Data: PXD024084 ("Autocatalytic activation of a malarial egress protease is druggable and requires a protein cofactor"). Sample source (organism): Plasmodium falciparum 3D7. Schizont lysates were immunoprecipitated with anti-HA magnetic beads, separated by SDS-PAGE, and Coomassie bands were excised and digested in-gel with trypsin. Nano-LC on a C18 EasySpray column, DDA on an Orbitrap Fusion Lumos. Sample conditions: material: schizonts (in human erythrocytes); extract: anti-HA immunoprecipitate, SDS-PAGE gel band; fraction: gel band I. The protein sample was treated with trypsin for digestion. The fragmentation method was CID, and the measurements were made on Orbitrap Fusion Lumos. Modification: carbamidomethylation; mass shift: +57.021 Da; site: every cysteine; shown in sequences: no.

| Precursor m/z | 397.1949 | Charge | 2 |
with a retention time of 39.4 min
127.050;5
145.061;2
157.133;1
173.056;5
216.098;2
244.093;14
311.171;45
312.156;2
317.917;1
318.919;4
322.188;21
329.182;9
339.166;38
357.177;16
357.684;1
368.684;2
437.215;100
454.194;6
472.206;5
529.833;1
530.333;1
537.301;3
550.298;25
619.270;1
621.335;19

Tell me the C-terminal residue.
R (arginine).

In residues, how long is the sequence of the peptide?
Residues: 7.

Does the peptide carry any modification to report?
No, none to report.

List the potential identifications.
GDALDFR 0.99

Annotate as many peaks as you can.
y3 437.22 | y5^2 311.17 | b4-H2O 339.17 | y4 550.30 | y2 322.19 | y5 621.34 | b4 357.18 | b3 244.09 | a4 329.18 | b5-H2O 454.19 | b5 472.21 | b2 173.06 | a2 145.06 | y6^2 368.68 | a3 216.10 | b6 619.27

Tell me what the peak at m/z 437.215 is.
The signal at m/z 437.215 corresponds to y3, namely the last 3 residues (DFR), charge 1+.

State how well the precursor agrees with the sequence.
Calculated m/z 397.1956 implies an error of -1.7 ppm.

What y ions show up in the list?
y2, y3, y4, y5 and y6.

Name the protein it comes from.
Merozoite surface protein MSA180 (PF3D7_1014100, Q8IJQ4), residues 1447 to 1453.